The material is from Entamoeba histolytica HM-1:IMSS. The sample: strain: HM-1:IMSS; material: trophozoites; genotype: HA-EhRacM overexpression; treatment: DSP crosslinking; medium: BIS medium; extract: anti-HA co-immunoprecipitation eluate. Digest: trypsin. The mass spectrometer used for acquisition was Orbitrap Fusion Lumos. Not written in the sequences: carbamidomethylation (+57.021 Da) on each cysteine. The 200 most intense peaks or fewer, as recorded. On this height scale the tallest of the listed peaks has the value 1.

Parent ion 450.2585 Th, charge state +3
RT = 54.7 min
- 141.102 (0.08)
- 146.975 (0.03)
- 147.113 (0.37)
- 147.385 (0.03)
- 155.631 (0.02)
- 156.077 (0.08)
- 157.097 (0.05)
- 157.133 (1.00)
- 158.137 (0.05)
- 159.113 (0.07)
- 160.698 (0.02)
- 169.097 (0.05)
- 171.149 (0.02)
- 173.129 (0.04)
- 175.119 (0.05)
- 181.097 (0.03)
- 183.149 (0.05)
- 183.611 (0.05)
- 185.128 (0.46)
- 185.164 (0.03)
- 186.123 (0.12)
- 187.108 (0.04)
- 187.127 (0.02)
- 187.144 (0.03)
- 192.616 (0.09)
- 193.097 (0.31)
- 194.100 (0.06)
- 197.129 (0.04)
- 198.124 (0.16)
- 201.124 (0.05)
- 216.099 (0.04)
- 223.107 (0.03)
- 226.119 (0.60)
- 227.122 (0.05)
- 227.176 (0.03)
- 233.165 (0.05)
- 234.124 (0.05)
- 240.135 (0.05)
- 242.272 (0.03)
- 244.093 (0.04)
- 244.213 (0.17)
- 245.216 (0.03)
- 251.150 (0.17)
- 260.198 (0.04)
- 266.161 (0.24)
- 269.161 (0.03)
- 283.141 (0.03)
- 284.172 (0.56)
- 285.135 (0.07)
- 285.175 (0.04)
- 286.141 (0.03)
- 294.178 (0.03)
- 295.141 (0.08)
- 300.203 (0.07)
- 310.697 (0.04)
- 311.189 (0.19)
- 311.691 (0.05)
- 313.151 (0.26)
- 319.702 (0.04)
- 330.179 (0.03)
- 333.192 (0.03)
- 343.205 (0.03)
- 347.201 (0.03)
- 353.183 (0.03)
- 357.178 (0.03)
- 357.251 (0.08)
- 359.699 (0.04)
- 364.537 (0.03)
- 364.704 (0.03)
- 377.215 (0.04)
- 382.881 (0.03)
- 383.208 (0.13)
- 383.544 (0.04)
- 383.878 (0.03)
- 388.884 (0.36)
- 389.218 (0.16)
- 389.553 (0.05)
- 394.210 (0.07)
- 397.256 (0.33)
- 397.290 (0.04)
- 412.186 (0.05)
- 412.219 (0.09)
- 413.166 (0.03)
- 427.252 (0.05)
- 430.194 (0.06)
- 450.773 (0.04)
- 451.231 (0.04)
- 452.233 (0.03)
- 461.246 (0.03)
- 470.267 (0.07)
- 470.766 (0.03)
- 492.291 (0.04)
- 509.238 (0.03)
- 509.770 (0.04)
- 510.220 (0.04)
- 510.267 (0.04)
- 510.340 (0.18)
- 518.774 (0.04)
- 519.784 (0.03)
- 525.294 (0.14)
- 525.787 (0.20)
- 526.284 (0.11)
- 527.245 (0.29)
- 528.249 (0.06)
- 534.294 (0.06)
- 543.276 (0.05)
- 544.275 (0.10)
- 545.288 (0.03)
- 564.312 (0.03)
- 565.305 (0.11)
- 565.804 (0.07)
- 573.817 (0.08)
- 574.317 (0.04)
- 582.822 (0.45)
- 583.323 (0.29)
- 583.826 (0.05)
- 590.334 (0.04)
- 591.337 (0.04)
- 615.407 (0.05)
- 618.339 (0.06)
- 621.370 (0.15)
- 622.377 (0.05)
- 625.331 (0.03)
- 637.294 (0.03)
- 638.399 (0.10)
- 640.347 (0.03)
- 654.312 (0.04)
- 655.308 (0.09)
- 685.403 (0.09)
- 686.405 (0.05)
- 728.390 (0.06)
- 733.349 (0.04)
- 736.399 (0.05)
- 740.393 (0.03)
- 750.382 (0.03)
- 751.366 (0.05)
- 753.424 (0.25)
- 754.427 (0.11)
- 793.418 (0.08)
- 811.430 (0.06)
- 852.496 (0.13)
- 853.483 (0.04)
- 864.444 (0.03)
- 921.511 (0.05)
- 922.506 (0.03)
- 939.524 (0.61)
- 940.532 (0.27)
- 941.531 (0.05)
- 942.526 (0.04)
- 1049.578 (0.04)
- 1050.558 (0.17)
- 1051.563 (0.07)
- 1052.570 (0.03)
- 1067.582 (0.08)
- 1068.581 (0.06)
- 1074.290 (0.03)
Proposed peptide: IAPQSVDQLLHK - near certain, 99%
Modifications: none; Monoisotopic mass: 1347.7510 Da; Precursor mass error: +1.9 ppm; Share of listed intensity explained: 70%; Backbone bonds with an ion: 11 of 11; Source protein: Pyruvate, phosphate dikinase (PPDK, P37213); Residues: 370-381
Peak labels: 147.11 y1 | 284.17 y2 | 397.26 y3 | 510.34 y4 | 638.40 y5 | 319.70 y5 2+ | 753.42 y6 | 377.22 y6 2+ | 852.50 y7 | 939.52 y8 | 470.27 y8 2+ | 1067.58 y9 | 534.29 y9 2+ | 582.82 y10 2+ | 388.88 y10 3+ | 618.34 y11 2+ | 185.13 b2 | 266.16 y2-H2O | 621.37 y5-NH3 | 311.19 y5-NH3 2+ | 736.40 y6-NH3 | 921.51 y8-H2O | 1049.58 y9-H2O | 1050.56 y9-NH3 | 525.29 y9-H2O 2+ | 525.79 y9-NH3 2+ | 573.82 y10-H2O 2+ | 157.13 a2 | 141.10 int AP-CO | 159.11 int SV-CO | 169.10 int AP | 187.11 int SV | 198.12 int PQ-CO | 216.10 int QS | 226.12 int PQ | 227.18 int LL | 244.09 int DQ | 251.15 int LH | 295.14 int PQS-H2O | 313.15 int PQS | 357.18 int DQL | 412.22 int PQSV | 430.19 int QSVD | 492.29 int QLLH | 527.25 int PQSVD | 655.31 int PQSVDQ | 158.14 a2 13C | 227.12 int PQ 13C | 285.18 y2 13C | 311.69 y5-NH3 2+ 13C | 389.22 y10 3+ 13C | 389.55 y10 3+ 13C2 | 470.77 y8 2+ 13C | 526.28 y9-NH3 2+ 13C | 528.25 int PQSVD 13C | 574.32 y10-H2O 2+ 13C | 583.32 y10 2+ 13C | 583.83 y10 2+ 13C2 | 622.38 y5-NH3 13C | 754.43 y6 13C | 922.51 y8-H2O 13C | 940.53 y8 13C | 941.53 y8 13C2 | 1051.56 y9-NH3 13C | 1052.57 y9-NH3 13C2 | 1068.58 y9 13C